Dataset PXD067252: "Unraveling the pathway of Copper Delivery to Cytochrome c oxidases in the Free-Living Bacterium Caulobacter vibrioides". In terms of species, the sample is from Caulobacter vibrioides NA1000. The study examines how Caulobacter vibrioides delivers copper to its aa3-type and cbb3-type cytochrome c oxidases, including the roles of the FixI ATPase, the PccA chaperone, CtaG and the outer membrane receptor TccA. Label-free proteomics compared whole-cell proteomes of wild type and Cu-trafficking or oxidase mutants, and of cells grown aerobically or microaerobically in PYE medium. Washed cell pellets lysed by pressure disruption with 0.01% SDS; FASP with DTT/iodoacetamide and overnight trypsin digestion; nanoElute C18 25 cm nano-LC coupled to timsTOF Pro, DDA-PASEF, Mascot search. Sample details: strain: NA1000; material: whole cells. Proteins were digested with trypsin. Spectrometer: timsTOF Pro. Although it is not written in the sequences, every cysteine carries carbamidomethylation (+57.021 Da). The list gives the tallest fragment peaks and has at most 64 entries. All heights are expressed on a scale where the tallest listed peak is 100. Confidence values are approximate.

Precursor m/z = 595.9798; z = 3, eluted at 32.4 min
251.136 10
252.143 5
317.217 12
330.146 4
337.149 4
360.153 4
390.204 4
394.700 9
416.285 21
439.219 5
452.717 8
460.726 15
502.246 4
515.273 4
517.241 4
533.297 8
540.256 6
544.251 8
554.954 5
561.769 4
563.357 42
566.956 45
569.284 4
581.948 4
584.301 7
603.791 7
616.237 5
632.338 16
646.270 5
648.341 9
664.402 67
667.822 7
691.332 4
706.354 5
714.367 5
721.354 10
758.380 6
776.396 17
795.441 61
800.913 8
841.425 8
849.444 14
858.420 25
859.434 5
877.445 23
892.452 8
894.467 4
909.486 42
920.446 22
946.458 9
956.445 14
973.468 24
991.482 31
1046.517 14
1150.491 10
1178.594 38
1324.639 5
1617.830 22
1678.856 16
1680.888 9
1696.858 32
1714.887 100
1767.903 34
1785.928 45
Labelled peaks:
* 317.217 = y3 +GLK
* 416.285 = y4 +V
* 563.357 = y5 +F
* 664.402 = y6 +T
* 795.441 = y7 +M
* 909.486 = y8 +N
* 1714.887 = y16
* 632.338 = b6
* 776.396 = b8 +SG
* 877.445 = b9 +T
* 439.219 = b9^2+
* 991.482 = b10 +N
* 561.769 = b11^2+ +M
* 892.452 = y8-NH3
* 569.284 = y11-NH3^2+
* 1696.858 = y16-H2O
* 849.444 = y16-NH3^2+
* 758.380 = b8-H2O
* 859.434 = b9-H2O
* 973.468 = b10-H2O
* 1785.928 = p
* 360.153 = int SGTN
Rank 1: AP[Oxidation]GKYVSGTNMTFVGLK, probability 0.99
PTMs: oxidation on P2 | Elemental formula: C80H128N20O24S | Theoretical neutral mass: 1784.9131 Da | Mass error: +2.5 ppm | Matched intensity: 57% | Residues whose order the peaks leave open: P2-V6, S7-G8, G15-K17